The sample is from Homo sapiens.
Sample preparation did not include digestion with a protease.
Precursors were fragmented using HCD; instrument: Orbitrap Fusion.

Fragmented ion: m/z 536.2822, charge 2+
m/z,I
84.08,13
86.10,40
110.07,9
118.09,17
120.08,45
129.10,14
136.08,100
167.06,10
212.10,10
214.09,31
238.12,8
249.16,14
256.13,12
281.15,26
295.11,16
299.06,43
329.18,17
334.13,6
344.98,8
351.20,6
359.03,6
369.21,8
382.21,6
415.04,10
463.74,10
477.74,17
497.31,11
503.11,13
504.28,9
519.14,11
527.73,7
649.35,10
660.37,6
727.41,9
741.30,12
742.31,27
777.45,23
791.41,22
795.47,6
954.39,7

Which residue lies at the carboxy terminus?
Valine, V.

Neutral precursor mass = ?
With 1.00728 as the proton mass, (m/z − 1.00728) × 2 = 1070.550 Da.

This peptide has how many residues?
Number of residues: 9.

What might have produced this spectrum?
#1 FM[Oxidation]KPGTLYV, probability 0.99

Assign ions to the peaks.
Y immonium	136.08
F immonium	120.08
L/I immonium	86.10
y2	281.15
y7	777.45
b7	791.41
b8++	477.74
y1	118.09
b2	295.11
K-NH3 immonium	84.08
internal-PGT	256.13
y6	649.35
b7-CH4SO	727.41
parent-CH4SO++	504.28
internal-PGT-H2O	238.12
internal-PGTL	369.21

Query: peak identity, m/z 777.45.
What appears at m/z 777.45 is y7, namely the last 7 residues (KPGTLYV), charge 1+.

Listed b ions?
b2, b7 and b8.

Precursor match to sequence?
We calculate m/z 536.2808, so the error is +2.6 ppm.

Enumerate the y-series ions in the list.
y1, y2, y6 and y7.